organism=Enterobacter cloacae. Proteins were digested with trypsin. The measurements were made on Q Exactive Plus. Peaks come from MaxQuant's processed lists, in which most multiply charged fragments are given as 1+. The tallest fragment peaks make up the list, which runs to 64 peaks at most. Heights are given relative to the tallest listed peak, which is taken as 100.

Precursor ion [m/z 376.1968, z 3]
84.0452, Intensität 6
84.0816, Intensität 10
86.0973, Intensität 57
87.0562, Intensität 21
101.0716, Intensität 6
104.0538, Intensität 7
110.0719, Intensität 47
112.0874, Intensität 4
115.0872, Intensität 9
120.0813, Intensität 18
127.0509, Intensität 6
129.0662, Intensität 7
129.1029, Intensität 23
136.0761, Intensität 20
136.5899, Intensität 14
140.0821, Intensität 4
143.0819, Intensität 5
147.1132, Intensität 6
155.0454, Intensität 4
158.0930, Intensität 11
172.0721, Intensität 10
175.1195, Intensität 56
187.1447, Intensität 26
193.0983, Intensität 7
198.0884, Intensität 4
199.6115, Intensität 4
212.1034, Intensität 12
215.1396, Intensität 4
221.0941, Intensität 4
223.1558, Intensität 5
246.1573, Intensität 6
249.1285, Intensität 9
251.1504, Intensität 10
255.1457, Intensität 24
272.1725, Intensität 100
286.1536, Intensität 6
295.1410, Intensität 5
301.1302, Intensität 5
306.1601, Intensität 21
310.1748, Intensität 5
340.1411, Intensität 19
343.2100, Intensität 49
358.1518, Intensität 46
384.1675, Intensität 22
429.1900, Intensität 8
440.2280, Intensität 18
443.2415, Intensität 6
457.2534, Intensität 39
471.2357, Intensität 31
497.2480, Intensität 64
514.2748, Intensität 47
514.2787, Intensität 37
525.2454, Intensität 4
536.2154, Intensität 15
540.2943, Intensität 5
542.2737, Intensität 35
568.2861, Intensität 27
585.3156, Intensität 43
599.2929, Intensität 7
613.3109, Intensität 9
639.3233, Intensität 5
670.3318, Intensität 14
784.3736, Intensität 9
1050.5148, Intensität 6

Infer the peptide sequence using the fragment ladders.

Taking the precursor at m/z 376.1968 with its charge of 3+, we get a neutral mass of 1125.569 Da.

Beginning at water plus a proton (19.018), read the y ions from the C-terminus:
y1 175.1195: +156.1017 = R
y2 272.1725: +97.0530 = P
y3 343.2100: +71.0375 = A
y4 457.2534: +114.0434 = N
y5 514.2748: +57.0214 = G
y6 585.3156: +71.0408 = A
Going from the last y ion to the whole peptide (MH+): 541.26 = an open gap

b ions, from the N-terminus, starting at a proton (1.007):
b2 221.0941: +220.0868 = a gap (could be G + Y, in either order)
b3 358.1518: +137.0577 = H
b4 471.2357: +113.0839 = L/I
b5 542.2737: +71.0380 = A
b6 613.3109: +71.0372 = A
b7 670.3318: +57.0209 = G
b8 784.3736: +114.0418 = N
Whole peptide (MH+, less water) minus the last b ion: 324.19 = an open gap

These singly charged ions give only part of the sequence: [220.0868]HLAAGNAPR. Each L may be isoleucine.

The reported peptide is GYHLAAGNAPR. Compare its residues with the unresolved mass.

GY weighs 220.085, for the gap of 220.0868.
The whole peptide comes to 1125.568 Da, against 1125.569 measured.

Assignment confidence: confident, 99%
Assigned peaks: 272.1725 [y2], 497.2480 [y5-NH3], 86.0973 [Imm-L/I], 175.1195 [y1], 343.2100 [y3], 110.0719 [Imm-H], 514.2748 [y5], 358.1518 [b3], 585.3156 [y6], 457.2534 [y4], 514.2787 [a5], 542.2737 [b5], 471.2357 [b4], 568.2861 [y6-NH3], 255.1457 [y2-NH3], 87.0562 [Imm-N], 136.0761 [Imm-Y], 340.1411 [b3-H2O], 440.2280 [y4-NH3], 136.5899 [y2++], 670.3318 [b7], 158.0930 [y1-NH3], 251.1504 [HL internal], 172.0721 [GN internal], 115.0872 [AA-CO internal], 249.1285 [y5-NH3++], 784.3736 [b8], 613.3109 [b6], 129.0662 [AG internal], 193.0983 [a2], 101.0716 [AG-CO internal], 443.2415 [a4], 143.0819 [AA internal], 223.1558 [HL-CO internal], 639.3233 [y7-NH3], 301.1302 [YH internal], 221.0941 [b2], 112.0874 [Imm-R-NH3]